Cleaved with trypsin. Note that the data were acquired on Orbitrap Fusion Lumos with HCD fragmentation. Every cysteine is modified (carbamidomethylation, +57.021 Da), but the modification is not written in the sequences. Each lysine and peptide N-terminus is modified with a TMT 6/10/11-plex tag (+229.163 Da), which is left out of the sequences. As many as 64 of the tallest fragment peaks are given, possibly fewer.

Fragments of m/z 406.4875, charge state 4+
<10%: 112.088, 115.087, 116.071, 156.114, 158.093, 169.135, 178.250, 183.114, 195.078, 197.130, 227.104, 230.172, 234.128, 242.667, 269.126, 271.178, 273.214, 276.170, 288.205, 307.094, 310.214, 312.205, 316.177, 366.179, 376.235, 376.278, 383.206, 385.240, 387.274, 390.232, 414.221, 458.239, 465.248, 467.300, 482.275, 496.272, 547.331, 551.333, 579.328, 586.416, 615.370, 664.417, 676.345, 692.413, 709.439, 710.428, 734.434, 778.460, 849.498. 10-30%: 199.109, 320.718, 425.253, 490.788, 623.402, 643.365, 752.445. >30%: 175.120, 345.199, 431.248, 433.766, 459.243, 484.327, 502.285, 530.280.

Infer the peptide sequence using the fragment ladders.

The 4+ precursor at m/z 406.4875 corresponds to a neutral mass of 1621.921 Da.

From a start of water plus a proton (19.018), the y ions read from the C-terminal end:
y1 175.120: +156.102 = R
y2 288.205: +113.085 = L/I
y3 387.274: +99.069 = V
y4 484.327: +97.053 = P
The gap from the last y ion to the whole peptide (MH+) is 1138.60, which corresponds to unidentified residues

Reading the b ions from the N-terminus, with a proton (1.007) as the start:
b1 345.199: +344.192 = D with the terminal +229.16
b2 459.243: +114.044 = N
b3 530.280: +71.037 = A
b4 643.365: +113.085 = L/I

From b 643.365, y 484.327 and the neutral mass: 496.24 = unidentified residues

Together the steps give DNAL[496.24]PVLR, with each open stretch written as its mass. Any L could be I.

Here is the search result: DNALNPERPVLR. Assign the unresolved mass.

496.24 Da is NPER, whose residues add up to 496.239.
Its calculated mass is 1621.910 Da, and the precursor gives 1621.921.

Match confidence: 0.99
Annotation: 459.243 (b2), 530.280 (b3), 502.285 (a3), 433.766 (y7²⁺), 484.327 (y4), 175.120 (y1), 345.199 (b1), 431.248 (a2), 490.788 (y8²⁺), 752.445 (y6-NH3), 425.253 (y7-NH3²⁺), 320.718 (y5²⁺), 643.365 (b4), 199.109 (PE-CO internal), 623.402 (y5-NH3), 482.275 (y8-NH3²⁺), 385.240 (y6²⁺), 158.093 (y1-NH3), 169.135 (PV-CO internal), 271.178 (y2-NH3), 230.172 (intact tag), 288.205 (y2), 197.130 (PV internal), 467.300 (y4-NH3), 376.235 (y6-H2O²⁺), 227.104 (PE internal), 615.370 (a4), 579.328 (PERPV internal), 383.206 (PER internal), 547.331 (y9²⁺), 692.413 (PERPVL internal), 387.274 (y3), 849.498 (y7-NH3), 112.088 (imm(R-NH3)), 242.667 (y4²⁺), 312.205 (y5-NH3²⁺), 310.214 (PVL internal)